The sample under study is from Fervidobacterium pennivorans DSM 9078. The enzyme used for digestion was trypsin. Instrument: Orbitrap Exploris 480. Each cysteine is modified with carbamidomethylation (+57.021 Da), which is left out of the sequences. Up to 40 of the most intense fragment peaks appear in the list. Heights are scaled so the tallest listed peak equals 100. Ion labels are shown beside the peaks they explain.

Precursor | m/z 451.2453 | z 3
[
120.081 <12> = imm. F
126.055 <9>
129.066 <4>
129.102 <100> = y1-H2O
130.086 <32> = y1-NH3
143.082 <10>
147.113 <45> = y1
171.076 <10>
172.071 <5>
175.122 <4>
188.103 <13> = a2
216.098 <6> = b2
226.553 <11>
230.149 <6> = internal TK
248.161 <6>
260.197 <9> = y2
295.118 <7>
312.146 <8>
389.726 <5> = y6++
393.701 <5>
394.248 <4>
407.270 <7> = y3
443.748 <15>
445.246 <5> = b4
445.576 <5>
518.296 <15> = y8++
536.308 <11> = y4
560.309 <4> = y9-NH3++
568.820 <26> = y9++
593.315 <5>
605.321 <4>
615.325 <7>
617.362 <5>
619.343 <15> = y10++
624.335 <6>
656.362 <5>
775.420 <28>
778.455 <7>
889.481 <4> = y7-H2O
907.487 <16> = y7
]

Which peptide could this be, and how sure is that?
  NTTKENKEFLK (confidence 0.99)

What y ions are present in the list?
y1, y2, y3, y4, y6, y7, y8, y9 and y10.